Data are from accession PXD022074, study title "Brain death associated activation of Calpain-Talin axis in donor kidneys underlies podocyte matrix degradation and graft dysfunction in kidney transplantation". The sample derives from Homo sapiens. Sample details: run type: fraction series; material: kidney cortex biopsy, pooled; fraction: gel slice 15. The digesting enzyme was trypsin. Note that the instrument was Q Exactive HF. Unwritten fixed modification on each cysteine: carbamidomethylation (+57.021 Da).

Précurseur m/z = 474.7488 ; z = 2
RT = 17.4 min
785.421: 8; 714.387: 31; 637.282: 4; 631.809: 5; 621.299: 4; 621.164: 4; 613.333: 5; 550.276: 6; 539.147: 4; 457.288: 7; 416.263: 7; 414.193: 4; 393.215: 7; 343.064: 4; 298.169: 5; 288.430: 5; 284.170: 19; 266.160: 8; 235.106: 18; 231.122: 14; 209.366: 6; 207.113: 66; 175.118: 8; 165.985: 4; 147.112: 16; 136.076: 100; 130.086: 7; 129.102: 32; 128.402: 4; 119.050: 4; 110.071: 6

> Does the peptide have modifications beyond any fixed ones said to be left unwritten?
No modifications to list.

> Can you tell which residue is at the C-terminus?
Lysine, K.

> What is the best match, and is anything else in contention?
YATSNKHK
How sure: 0.99
Runners-up: none

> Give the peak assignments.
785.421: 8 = y7+; 714.387: 31 = y6+; 637.282: 4 = none; 631.809: 5 = none; 621.299: 4 = none; 621.164: 4 = none; 613.333: 5 = y5+; 550.276: 6 = none; 539.147: 4 = none; 457.288: 7 = none; 416.263: 7 = none; 414.193: 4 = none; 393.215: 7 = y7++; 343.064: 4 = none; 298.169: 5 = y5-H2O++; 288.430: 5 = none; 284.170: 19 = y2+; 266.160: 8 = y2-H2O+; 235.106: 18 = b2+; 231.122: 14 = none; 209.366: 6 = none; 207.113: 66 = a2+; 175.118: 8 = none; 165.985: 4 = none; 147.112: 16 = y1+; 136.076: 100 = imm(Y); 130.086: 7 = y1-NH3+; 129.102: 32 = y1-H2O+; 128.402: 4 = none; 119.050: 4 = none; 110.071: 6 = imm(H)

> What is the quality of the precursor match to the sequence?
The calculated value is m/z 474.7485, and the resulting error is +0.6 ppm.